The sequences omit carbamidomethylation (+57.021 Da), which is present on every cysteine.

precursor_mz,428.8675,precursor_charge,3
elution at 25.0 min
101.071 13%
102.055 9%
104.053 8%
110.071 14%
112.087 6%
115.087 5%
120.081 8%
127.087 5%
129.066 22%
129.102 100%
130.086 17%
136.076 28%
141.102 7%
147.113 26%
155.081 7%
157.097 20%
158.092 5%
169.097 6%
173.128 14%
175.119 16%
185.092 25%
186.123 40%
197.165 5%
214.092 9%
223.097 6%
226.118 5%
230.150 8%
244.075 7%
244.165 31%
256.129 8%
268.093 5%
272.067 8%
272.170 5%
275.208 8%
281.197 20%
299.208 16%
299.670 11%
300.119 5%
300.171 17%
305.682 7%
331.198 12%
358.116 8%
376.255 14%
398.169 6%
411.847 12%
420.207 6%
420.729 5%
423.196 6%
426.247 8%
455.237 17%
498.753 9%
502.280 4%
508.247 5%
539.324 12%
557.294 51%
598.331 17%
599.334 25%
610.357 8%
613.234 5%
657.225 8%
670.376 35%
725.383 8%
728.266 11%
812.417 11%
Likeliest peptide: QCSPSDAYTKK (confidence 0.99)
Modified residues: only the fixed ones
Elemental formula: C53H85N15O20S
Backbone bonds with an ion: 9 of 10
Source protein: Talin-1 (TLN1, Q9Y490)
Species: Homo sapiens
Observed mass: 1283.581 Da
Order taken from the database: Q1-C2
Peak annotations:
ion	m/z
y1+	147.113
y2+	275.208
y3+	376.255
y4+	539.324
y5+	610.357
y5++	305.682
y6+	725.383
y7+	812.417
y8++	455.237
y9++	498.753
y1-H2O+	129.102
y1-NH3+	130.086
b2-NH3+	272.067
b3-H2O+	358.116
b6-H2O+	657.225
b7-H2O+	728.266
a1+	101.071
precursor-NH3+++	423.196
internal PSD	300.119
imm. Y	136.076

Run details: Sample species: Homo sapiens. Recorded for this sample: material: peripheral blood mononuclear cell nuclear extract; treatment: none (nuclear proteome); extract: nuclear extract, FASP digest; method: label-free, UPS2 spike-in. Precursor fragmentation: HCD.